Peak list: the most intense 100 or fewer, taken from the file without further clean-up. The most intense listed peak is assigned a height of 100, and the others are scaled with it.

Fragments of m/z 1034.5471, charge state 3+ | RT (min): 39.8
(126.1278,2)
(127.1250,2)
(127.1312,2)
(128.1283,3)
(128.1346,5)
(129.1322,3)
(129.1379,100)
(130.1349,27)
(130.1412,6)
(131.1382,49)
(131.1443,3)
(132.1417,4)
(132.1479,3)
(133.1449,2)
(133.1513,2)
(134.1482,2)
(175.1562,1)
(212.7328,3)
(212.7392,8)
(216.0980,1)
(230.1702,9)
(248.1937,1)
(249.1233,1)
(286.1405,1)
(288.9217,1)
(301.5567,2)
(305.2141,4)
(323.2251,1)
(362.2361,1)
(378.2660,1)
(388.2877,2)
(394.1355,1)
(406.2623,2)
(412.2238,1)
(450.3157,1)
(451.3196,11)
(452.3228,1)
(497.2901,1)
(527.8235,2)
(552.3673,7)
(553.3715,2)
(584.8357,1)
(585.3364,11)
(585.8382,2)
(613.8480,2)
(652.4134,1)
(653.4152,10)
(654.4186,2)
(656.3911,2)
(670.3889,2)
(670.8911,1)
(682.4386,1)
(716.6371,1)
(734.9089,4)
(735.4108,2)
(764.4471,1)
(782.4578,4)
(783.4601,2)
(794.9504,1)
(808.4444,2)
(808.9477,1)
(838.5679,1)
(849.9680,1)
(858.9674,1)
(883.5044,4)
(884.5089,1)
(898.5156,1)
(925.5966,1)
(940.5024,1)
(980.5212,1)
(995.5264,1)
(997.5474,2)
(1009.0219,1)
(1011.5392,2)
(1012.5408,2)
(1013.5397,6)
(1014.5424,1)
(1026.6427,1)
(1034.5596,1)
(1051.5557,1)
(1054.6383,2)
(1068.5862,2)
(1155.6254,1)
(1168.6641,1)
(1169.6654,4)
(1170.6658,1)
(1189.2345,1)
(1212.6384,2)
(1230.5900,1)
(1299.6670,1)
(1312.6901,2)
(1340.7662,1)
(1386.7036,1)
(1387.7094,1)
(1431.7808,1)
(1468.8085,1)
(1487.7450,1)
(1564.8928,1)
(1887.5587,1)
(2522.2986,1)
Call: [TMTpro]-TK[TMTpro]SENGLEFTSSGSANTETTK[TMTpro]
Conf.: 0.90
Modified residues: a TMTpro tag on the N-terminus, a TMTpro tag on K2 and a TMTpro tag on K21; Molecular formula: C113[13C]21H220N28[15N]6O48; Protein's organism: Rattus norvegicus; Precursor neutral mass: 3100.619 Da; Residues the ladder does not order: N5-F9
Matched peaks:
reporter	129.1379
reporter	131.1382
reporter	130.1349
y1	451.3196
y3	653.4152
y2	552.3673
reporter	130.1412
reporter	128.1346
y5	883.5044
tag ion	305.2141
y4	782.4578
reporter	132.1417
reporter	131.1443
reporter	128.1283
reporter	129.1322
reporter	132.1479
y6	997.5474
b1	406.2623
reporter	133.1513
reporter	127.1250
y7	1068.5862
reporter	133.1449
b4	1054.6383
y3 M+1	654.4186
reporter	134.1482
reporter	127.1312
b4 2+	527.8235
reporter	126.1278
y2 M+1	553.3715
y9	1212.6384
y4 M+1	783.4601
y10	1299.6670
b14-NH3 2+	1009.0219
y6-NH3	980.5212
y4-H2O	764.4471
y11	1386.7036
y5 M+1	884.5089
y12	1487.7450
y11 M+1	1387.7094
y7-NH3	1051.5557
b3	925.5966
int(GSA)	216.0980
a4	1026.6427
b2	838.5679
y8	1155.6254
y1 M+1	452.3228
a1	378.2660
b10-NH3 2+	849.9680

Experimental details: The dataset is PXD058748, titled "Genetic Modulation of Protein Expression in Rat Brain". Sample species: Rattus norvegicus. Sample details: material: whole brain. Proteolytic enzyme: trypsin. The measurements used Orbitrap Fusion as the mass spectrometer and HCD for fragmentation.